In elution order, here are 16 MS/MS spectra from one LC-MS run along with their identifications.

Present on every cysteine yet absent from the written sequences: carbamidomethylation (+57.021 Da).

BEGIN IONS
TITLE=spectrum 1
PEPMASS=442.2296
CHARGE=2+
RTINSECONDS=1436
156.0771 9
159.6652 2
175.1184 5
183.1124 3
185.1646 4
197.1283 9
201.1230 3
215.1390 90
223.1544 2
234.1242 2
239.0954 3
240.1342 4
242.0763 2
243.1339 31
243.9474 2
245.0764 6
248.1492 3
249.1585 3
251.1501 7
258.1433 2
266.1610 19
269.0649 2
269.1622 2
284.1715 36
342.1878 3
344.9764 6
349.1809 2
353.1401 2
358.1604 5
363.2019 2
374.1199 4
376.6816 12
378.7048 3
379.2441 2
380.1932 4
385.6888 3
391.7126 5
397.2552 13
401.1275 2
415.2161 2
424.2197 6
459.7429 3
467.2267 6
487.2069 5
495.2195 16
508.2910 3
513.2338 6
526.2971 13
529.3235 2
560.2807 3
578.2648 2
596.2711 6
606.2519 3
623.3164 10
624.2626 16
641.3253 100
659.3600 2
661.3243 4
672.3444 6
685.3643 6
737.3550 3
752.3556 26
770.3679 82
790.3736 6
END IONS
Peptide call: LEDELHK
Probability: 99%
Monoisotopic mass: 882.4447 Da
Identified fragments: 215.14: a2, 223.15: internal-LH-CO, 243.13: b2, 245.08: internal-ED, 251.15: internal-LH, 266.16: y2-H2O, 284.17: y2, 358.16: b3, 374.12: internal-EDE, 376.68: y6-H2O^2, 379.24: y3-H2O, 380.19: internal-ELH, 385.69: y6^2, 397.26: y3, 487.21: b4, 495.22: internal-DELH, 508.29: y4-H2O, 526.30: y4, 623.32: y5-H2O, 641.33: y5, 752.36: y6-H2O, 770.37: y6

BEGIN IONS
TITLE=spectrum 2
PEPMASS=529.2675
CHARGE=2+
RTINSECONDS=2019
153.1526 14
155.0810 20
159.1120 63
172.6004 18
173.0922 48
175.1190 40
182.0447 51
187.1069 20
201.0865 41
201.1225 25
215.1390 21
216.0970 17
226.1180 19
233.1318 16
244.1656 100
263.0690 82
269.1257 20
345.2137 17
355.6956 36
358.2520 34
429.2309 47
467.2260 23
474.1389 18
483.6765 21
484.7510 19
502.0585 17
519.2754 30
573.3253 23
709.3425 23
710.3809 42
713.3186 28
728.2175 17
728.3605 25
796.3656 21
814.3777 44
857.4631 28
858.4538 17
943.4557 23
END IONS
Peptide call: AEFHEVTPK
Probability: 98%
Monoisotopic mass: 1056.5240 Da
Identified fragments: 173.09: a2, 201.09: b2, 201.12: internal-VT, 244.17: y2, 345.21: y3, 355.70: y6^2, 429.23: y7^2, 467.23: internal-HEVT, 484.75: y8-H2O^2, 573.33: y5, 710.38: y6, 713.32: b6, 796.37: b7-H2O, 814.38: b7, 857.46: y7

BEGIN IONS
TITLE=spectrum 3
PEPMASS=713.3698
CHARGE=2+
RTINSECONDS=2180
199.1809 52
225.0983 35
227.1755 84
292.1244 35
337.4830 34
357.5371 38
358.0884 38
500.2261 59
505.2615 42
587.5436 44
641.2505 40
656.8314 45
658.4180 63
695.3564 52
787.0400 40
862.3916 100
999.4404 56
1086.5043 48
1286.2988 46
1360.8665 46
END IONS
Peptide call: ILLSHGGGGEETQK
Probability: 90%
Monoisotopic mass: 1424.7260 Da
Identified fragments: 199.18: a2, 225.10: internal-SH, 227.18: b2, 500.23: y10^2, 505.26: y4, 656.83: y13^2, 862.39: y9, 999.44: y10

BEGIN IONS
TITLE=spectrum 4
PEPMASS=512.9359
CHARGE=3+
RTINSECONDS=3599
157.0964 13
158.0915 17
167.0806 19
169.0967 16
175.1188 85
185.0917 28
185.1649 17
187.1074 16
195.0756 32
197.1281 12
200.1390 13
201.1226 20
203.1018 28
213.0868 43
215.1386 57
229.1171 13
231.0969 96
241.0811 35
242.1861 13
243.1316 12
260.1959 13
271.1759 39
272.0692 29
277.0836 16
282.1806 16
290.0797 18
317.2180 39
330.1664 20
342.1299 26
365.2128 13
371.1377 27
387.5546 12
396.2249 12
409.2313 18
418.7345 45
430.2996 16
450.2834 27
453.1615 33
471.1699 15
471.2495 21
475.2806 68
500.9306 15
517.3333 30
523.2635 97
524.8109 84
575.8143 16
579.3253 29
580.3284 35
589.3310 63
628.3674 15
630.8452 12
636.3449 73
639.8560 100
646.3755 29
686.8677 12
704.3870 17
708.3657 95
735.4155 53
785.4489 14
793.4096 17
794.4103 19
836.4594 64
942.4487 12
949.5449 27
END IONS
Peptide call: EETEVLKEEFRK
Probability: 99%
Monoisotopic mass: 1535.7831 Da
Identified fragments: 201.12: internal-EV-CO, 229.12: internal-EV, 231.10: a2, 241.08: b2-H2O, 242.19: internal-LK, 330.17: internal-TEV, 342.13: b3-H2O, 418.73: y6^2, 450.28: y3, 471.17: b4-H2O, 475.28: y7^2, 524.81: y8^2, 579.33: y4, 580.33: y9-H2O^2, 589.33: y9^2, 630.85: y10-H2O^2, 639.86: y10^2, 708.37: y5, 836.46: y6, 949.54: y7

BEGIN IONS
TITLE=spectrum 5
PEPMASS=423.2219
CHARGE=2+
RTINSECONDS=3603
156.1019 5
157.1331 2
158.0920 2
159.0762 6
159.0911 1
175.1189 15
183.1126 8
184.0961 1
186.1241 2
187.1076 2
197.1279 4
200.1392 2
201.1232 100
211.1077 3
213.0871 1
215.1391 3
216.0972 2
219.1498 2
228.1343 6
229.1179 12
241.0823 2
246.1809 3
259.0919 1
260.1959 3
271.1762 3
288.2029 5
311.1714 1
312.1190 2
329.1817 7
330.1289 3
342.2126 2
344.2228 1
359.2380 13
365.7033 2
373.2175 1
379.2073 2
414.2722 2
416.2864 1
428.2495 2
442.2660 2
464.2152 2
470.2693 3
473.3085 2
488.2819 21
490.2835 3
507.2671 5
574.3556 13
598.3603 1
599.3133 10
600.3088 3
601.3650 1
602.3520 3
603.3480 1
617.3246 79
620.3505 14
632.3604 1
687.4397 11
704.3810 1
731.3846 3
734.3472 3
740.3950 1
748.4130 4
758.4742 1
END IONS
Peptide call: DIEEAIR
Probability: 99%
Monoisotopic mass: 844.4290 Da
Identified fragments: 158.09: y1-NH3, 175.12: y1, 201.12: a2, 211.11: b2-H2O, 229.12: b2, 241.08: internal-EE-H2O, 259.09: internal-EE, 271.18: y2-NH3, 288.20: y2, 312.12: internal-EEA-H2O, 330.13: internal-EEA, 342.21: y3-NH3, 359.24: y3, 365.70: y6^2, 470.27: y4-H2O, 488.28: y4, 599.31: y5-H2O, 617.32: y5
Further peaks fit a co-eluting peptide: SAITNIVK (2+, m/z 423.26): 159.08: b2, 246.18: y2, 473.31: y4, 574.36: y5, 687.44: y6, 758.47: y7

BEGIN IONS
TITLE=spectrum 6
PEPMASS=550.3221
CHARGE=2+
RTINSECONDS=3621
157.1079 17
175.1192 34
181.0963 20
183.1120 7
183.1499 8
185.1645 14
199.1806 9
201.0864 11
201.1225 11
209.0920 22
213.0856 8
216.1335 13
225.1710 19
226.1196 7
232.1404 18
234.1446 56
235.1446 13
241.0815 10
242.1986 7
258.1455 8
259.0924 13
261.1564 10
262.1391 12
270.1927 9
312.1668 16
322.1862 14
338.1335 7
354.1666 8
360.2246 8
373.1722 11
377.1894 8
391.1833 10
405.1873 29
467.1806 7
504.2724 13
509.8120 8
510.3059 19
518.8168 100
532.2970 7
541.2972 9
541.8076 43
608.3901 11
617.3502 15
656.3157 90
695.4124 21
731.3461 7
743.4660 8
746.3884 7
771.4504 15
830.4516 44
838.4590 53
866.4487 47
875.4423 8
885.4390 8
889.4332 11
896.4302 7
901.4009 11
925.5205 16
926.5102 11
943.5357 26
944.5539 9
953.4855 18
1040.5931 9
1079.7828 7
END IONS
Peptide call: RIPIQYPGR
Probability: 99%
Monoisotopic mass: 1098.6298 Da
Identified fragments: 157.11: y1-H2O, 175.12: y1, 232.14: y2, 242.20: a2, 270.19: b2, 312.17: y3-NH3, 541.81: parent-NH3^2, 608.39: b5, 771.45: b6, 830.45: y7, 925.52: b8, 926.51: y8-NH3, 943.54: y8

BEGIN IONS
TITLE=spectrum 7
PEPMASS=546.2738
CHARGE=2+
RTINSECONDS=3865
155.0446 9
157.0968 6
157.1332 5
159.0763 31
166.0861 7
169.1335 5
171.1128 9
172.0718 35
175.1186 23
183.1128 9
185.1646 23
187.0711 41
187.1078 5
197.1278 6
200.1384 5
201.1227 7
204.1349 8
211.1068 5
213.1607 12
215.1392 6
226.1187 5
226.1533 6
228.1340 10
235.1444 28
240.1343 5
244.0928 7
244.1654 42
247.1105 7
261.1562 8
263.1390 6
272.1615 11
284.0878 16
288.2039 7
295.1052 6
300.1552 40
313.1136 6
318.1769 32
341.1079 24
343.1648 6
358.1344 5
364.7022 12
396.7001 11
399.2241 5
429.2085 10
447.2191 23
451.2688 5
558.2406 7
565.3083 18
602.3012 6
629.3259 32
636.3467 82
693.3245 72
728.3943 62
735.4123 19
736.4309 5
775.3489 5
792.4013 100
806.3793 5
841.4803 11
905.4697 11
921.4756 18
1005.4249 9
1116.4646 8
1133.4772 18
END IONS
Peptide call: DAIVM[Oxidation]VEGGGK
Probability: 99%
Monoisotopic mass: 1090.5329 Da
Identified fragments: 159.08: a2, 172.07: internal-GGG, 187.07: b2, 187.11: y2-NH3, 204.13: y2, 244.09: internal-EGG, 261.16: y3, 272.16: a3, 300.16: b3, 318.18: y4, 364.70: y8-CH4SO^2, 396.70: y8^2, 399.22: b4, 429.21: y5-H2O, 447.22: y5, 629.33: y7-CH4SO, 693.32: y7, 728.39: y8-CH4SO, 792.40: y8, 841.48: y9-CH4SO, 905.47: y9

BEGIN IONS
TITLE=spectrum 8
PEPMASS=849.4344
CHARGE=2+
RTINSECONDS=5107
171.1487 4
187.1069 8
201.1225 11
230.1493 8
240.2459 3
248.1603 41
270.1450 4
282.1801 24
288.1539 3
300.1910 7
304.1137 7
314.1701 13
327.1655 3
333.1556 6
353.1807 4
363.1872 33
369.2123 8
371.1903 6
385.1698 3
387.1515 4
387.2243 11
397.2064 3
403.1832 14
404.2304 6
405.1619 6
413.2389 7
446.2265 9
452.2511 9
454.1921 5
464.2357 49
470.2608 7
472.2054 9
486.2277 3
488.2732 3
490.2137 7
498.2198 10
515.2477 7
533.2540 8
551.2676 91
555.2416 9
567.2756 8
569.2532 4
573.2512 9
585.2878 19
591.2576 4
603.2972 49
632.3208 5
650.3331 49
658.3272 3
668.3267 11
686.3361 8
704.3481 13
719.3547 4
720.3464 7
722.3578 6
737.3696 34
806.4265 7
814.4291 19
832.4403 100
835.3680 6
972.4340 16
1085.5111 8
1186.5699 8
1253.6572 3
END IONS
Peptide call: VVDVVTLHDSCQIGR
Probability: 90%
Monoisotopic mass: 1696.8567 Da
Identified fragments: 171.15: a2, 314.17: b3, 413.24: b4, 668.33: b12-H2O^2, 720.35: y6, 835.37: y7, 972.43: y8, 1085.51: y9, 1186.57: y10

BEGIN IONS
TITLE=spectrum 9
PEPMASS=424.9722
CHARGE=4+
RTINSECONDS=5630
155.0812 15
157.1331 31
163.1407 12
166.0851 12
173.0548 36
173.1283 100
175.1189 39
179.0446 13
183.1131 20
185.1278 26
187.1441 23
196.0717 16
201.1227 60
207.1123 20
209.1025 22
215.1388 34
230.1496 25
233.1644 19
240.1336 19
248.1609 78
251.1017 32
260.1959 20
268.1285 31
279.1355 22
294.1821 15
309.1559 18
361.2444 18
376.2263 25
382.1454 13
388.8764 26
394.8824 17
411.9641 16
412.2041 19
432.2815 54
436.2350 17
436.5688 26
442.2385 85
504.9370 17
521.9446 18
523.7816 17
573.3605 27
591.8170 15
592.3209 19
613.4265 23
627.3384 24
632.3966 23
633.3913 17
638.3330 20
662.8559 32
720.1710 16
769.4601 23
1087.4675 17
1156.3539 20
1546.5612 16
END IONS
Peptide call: DGSLAAHFEHTVAITK
Probability: 99%
Monoisotopic mass: 1695.8580 Da
Identified fragments: 173.05: b2, 230.15: y2-H2O, 248.16: y2, 361.24: y3, 376.23: y7-H2O^2, 394.88: y10^3, 432.28: y4, 442.24: y12^3, 591.82: y10^2, 592.32: y10^2 13C, 627.34: y11^2, 632.40: y6, 662.86: y12^2, 769.46: y7

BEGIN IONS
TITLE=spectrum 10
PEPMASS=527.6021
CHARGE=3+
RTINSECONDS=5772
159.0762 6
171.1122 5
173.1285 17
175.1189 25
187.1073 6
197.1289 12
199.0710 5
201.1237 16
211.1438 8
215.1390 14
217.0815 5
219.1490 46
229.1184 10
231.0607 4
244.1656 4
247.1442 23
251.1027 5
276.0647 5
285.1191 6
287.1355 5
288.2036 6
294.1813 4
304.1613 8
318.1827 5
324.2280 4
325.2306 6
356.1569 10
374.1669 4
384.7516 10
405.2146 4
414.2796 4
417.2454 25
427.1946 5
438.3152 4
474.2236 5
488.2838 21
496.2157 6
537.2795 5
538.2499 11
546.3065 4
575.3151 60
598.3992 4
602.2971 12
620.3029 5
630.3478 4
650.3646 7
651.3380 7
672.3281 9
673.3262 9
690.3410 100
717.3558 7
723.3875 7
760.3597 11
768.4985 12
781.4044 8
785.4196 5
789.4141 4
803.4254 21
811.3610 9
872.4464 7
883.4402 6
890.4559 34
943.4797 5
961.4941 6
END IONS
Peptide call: FVASGGTASLDSAIER
Probability: 99%
Monoisotopic mass: 1579.7842 Da
Identified fragments: 159.08: internal-AS, 171.11: internal-VA, 173.13: internal-SL-CO, 175.12: y1, 201.12: internal-SL, 219.15: a2, 229.12: internal-LD, 247.14: b2, 287.14: y2-NH3, 304.16: y2, 318.18: b3, 405.21: b4, 417.25: y3, 488.28: y4, 575.32: y5, 602.30: b7-H2O, 620.30: b7, 672.33: y6-H2O, 673.33: b8-H2O, 690.34: y6, 760.36: b9-H2O, 785.42: y7-H2O, 803.43: y7, 872.45: y8-H2O, 890.46: y8, 943.48: y9-H2O, 961.49: y9

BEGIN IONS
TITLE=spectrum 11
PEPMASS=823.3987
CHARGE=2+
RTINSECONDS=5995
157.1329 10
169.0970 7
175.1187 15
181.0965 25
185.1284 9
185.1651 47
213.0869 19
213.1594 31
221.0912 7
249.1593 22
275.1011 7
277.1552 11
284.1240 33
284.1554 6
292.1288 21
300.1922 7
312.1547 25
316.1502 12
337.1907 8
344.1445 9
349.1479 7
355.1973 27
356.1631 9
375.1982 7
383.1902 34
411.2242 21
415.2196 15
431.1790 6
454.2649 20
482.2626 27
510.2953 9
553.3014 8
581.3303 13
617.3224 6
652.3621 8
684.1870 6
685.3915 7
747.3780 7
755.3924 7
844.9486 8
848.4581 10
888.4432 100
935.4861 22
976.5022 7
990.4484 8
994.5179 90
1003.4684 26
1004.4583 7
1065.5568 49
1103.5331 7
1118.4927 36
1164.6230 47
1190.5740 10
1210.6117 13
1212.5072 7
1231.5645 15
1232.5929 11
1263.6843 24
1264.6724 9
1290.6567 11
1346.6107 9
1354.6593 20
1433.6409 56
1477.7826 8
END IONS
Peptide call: VISDLDDPSSLEAER
Probability: 99%
Monoisotopic mass: 1644.7843 Da
Identified fragments: 175.12: y1, 185.17: a2, 213.16: b2, 300.19: b3, 316.15: internal-ISD, 344.14: internal-DLD, 375.20: y3, 415.22: b4, 431.18: internal-SDLD, 510.30: b5-H2O, 617.32: y5, 888.44: y8, 1003.47: y9, 1118.49: y10, 1231.56: y11, 1346.61: y12, 1433.64: y13
Further peaks fit a co-eluting peptide: APDVVVAPAASGSLYTK (2+, m/z 823.44): 169.10: b2, 284.12: b3, 383.19: b4, 411.22: y3, 482.26: b5, 581.33: b6, 652.36: b7, 755.39: y7, 994.52: y10, 1065.56: y11, 1164.62: y12, 1477.78: y15

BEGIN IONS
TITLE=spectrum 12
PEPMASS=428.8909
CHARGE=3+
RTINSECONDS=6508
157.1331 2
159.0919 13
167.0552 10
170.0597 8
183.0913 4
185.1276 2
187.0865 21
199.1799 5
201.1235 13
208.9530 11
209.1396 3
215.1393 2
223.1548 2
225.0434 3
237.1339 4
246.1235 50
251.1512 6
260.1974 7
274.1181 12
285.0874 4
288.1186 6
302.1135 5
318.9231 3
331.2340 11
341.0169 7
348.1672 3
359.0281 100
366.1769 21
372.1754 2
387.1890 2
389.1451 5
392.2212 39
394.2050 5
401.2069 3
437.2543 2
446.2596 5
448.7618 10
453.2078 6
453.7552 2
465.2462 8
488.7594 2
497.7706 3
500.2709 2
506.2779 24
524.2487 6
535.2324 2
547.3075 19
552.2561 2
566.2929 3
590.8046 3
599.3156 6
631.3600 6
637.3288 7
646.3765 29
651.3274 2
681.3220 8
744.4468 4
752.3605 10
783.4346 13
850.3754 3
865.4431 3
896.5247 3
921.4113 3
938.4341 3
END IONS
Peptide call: SWDLHVTDALK
Probability: 99%
Monoisotopic mass: 1283.6510 Da
Identified fragments: 157.13: internal-AL-CO, 159.09: Imm-W, 185.13: internal-AL, 201.12: internal-VT, 209.14: internal-HV-CO, 223.15: internal-LH-CO, 237.13: internal-HV, 246.12: a2, 251.15: internal-LH, 260.20: y2, 274.12: b2, 288.12: internal-TDA, 302.11: internal-WD, 331.23: y3, 366.18: internal-DLH, 387.19: internal-VTDA, 389.15: b3, 392.22: y7^2, 446.26: y4, 448.76: y8^2, 453.21: internal-HVTD, 465.25: internal-DLHV, 506.28: y9^2, 547.31: y5, 552.26: internal-WDLH, 590.80: y10-NH3^2, 599.32: y10^2, 646.38: y6, 783.43: y7, 896.52: y8

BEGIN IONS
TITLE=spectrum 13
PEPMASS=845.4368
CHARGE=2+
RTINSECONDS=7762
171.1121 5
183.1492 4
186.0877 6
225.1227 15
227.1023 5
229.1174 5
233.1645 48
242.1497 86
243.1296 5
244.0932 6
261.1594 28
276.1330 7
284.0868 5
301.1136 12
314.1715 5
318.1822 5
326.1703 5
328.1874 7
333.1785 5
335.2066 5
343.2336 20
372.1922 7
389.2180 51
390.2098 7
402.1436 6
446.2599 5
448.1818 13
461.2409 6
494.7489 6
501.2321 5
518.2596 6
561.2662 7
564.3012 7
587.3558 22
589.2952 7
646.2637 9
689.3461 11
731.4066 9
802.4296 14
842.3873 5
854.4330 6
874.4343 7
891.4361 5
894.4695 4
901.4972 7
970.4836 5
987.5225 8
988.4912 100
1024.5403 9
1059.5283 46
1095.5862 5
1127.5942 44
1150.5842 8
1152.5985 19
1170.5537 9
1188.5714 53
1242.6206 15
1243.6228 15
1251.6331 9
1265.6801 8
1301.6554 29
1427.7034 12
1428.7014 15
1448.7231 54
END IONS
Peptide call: IQFIEAPCGSPFPVK
Probability: 99%
Monoisotopic mass: 1688.8596 Da
Identified fragments: 225.12: b2-NH3, 233.16: internal-FI-CO, 242.15: b2, 261.16: internal-FI, 276.13: internal-QF, 314.17: internal-IEA, 343.23: y3, 372.19: b3-NH3, 389.22: b3, 402.14: internal-PCGS, 461.24: internal-FIEA, 494.75: y9^2, 518.26: internal-QFIE, 587.36: y5, 646.26: internal-PCGSPF, 731.41: y7, 891.44: y8, 970.48: y9-H2O, 988.49: y9, 1059.53: y10, 1170.55: y11-H2O, 1188.57: y11, 1301.66: y12, 1448.72: y13
Further peaks fit a co-eluting peptide: DDPLTYLNVSNEGVR (2+, m/z 846.41): 874.43: y8, 987.52: y9, 1150.58: y10, 1251.63: y11

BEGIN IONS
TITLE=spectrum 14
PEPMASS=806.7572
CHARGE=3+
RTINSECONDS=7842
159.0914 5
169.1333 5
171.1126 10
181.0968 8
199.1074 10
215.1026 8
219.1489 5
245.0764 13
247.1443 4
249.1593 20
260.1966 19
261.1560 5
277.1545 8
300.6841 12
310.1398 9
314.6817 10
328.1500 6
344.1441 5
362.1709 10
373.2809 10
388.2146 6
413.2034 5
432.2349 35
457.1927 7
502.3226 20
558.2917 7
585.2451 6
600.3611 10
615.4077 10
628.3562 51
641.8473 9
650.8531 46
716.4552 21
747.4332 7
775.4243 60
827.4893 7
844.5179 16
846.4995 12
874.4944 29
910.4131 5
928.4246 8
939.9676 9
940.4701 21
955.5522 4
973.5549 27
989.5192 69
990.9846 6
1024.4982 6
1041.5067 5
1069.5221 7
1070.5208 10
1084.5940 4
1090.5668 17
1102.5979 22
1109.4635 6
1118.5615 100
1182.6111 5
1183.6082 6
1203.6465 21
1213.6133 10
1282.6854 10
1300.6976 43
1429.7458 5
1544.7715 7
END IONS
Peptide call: RFQPVFVDEPTEEQTIEILK
Probability: 99%
Monoisotopic mass: 2417.2478 Da
Identified fragments: 171.11: internal-PT-CO, 181.10: internal-PT-H2O, 199.11: internal-PT, 215.10: internal-VD, 219.15: internal-VF-CO, 245.08: internal-DE, 247.14: internal-VF, 260.20: y2, 310.14: internal-EPT-H2O, 314.68: b5^2, 328.15: internal-EPT, 344.14: internal-VDE, 362.17: internal-FVD, 373.28: y3, 388.21: b6^2, 432.23: b3, 457.19: internal-EPTE, 502.32: y4, 558.29: internal-PVFVD, 600.36: a5, 615.41: y5, 628.36: b5, 641.85: y11-H2O^2, 650.85: y11^2, 716.46: y6, 747.43: a6, 775.42: b6, 827.49: y7-NH3, 844.52: y7, 846.50: a7, 874.49: b7, 955.55: y8-H2O, 973.55: y8, 989.52: b8, 1084.59: y9-H2O, 1090.57: a9, 1102.60: y9, 1118.56: b9, 1203.65: y10, 1282.69: y11-H2O, 1300.70: y11, 1429.75: y12, 1544.77: y13

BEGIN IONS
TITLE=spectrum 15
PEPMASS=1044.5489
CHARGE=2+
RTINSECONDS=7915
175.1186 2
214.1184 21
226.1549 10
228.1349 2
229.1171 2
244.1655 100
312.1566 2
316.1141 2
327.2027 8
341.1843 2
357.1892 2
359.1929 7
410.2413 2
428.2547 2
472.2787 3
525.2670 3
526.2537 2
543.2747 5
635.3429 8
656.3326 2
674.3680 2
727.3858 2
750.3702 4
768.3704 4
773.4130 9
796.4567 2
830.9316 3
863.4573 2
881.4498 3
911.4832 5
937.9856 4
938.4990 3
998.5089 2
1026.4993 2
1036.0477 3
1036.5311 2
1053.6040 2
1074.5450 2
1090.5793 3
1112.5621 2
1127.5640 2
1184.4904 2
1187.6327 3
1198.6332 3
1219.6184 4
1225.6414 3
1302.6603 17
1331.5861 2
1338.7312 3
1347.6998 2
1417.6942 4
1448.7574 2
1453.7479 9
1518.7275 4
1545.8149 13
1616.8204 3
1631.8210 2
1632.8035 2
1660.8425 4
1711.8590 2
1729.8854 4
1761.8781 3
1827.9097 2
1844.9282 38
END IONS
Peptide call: VNITDPTKENLLDYIDPK
Probability: 99%
Monoisotopic mass: 2087.0787 Da
Identified fragments: 214.12: b2, 226.15: y2-H2O, 228.13: internal-NI, 229.12: internal-LD, 244.17: y2, 327.20: b3, 341.18: y3-H2O, 359.19: y3, 410.24: b4-H2O, 428.25: b4, 472.28: y4, 525.27: b5-H2O, 526.25: b5-NH3, 543.27: b5, 635.34: y5, 674.37: y11^2, 727.39: b13^2, 750.37: y6, 773.41: y13^2, 830.93: y14^2, 863.46: y7, 881.45: y15^2, 937.99: y16^2, 998.51: b9, 1036.05: parent-NH3^2, 1090.58: y9, 1112.56: b10, 1219.62: y10, 1225.64: b11, 1338.73: b12, 1347.70: y11, 1448.76: y12, 1453.75: b13, 1545.81: y13, 1616.82: b14, 1660.84: y14, 1711.86: b15-H2O, 1729.89: b15, 1761.88: y15, 1827.91: b16-NH3, 1844.93: b16

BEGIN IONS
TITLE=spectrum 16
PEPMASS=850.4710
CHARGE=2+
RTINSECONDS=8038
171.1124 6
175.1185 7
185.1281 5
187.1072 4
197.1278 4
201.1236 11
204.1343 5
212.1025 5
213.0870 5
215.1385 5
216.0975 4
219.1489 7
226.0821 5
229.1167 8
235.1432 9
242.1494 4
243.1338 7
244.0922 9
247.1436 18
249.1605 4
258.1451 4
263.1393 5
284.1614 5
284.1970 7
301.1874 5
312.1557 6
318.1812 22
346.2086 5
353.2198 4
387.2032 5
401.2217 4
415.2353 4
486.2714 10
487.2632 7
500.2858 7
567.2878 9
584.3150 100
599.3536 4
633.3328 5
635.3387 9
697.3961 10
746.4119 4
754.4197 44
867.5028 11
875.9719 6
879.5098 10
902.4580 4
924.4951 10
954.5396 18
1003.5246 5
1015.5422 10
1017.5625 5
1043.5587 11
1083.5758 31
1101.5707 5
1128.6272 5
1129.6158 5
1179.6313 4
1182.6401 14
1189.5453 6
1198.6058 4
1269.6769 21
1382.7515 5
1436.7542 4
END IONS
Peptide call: VFALSVESLGLPPGASR
Probability: 99%
Monoisotopic mass: 1698.9305 Da
Identified fragments: 171.11: internal-LG, 175.12: y1, 185.13: internal-AL, 187.11: internal-SV, 201.12: internal-LS, 216.10: internal-GAS, 219.15: a2, 229.12: internal-VE, 247.14: b2, 258.15: internal-SLG, 284.20: internal-LGL, 318.18: b3, 487.26: y5, 500.29: b5-H2O, 567.29: y6-NH3, 584.32: y6, 599.35: b6-H2O, 635.34: y13^2, 697.40: y7, 746.41: b7, 754.42: y8, 867.50: y9, 954.54: y10, 1083.58: y11, 1182.64: y12, 1269.68: y13, 1382.75: y14, 1436.75: y15-NH3

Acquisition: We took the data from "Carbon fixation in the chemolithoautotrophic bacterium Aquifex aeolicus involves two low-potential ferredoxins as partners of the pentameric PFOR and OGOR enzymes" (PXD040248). Sample species: Aquifex aeolicus. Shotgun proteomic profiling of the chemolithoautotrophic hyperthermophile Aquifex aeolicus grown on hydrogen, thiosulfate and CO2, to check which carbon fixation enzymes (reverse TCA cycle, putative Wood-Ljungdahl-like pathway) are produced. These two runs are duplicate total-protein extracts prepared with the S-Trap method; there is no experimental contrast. The enzyme used for digestion was trypsin. Instrument used: Q Exactive. Fragmentation used: HCD.